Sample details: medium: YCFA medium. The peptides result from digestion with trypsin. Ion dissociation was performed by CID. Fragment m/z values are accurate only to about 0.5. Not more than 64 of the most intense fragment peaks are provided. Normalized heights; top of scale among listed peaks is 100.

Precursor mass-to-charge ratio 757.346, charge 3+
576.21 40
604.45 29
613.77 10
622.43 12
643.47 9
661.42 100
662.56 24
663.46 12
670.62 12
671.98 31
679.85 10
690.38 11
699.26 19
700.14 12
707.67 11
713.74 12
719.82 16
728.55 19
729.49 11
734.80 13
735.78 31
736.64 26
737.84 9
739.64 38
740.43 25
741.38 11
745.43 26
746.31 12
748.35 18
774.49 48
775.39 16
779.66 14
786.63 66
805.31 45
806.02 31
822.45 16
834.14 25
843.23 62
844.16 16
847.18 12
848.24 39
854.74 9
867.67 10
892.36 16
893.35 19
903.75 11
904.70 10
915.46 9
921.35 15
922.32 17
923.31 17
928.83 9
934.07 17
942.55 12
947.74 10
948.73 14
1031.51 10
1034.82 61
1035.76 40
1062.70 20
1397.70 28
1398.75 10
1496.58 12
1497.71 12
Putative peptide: VEVTM[+15.9949]PEEYMGDVIGDINSR
Conf.: favoured
Also possible: VEVTMPEEYM[+15.9949]GDVIGDINSR (outside chance)
The site of the modification is ambiguous.
Fragment assignments for the leading candidate: y(5) (604.45); y(6) (661.42); y(7) (774.49); y(12)²⁺ (670.62); y(13)²⁺ (734.80); y(15)²⁺ (848.24); y(16)²⁺ (921.35); b(5) (576.21); b(12) (1397.70); b(13) (1496.58); b(14)²⁺ (805.31); b(15)²⁺ (834.14); y(6)-H2O (643.47); y(6) M+1 (662.56); y(7) M+1 (775.39); b(12) M+1 (1398.75); b(13) M+1 (1497.71)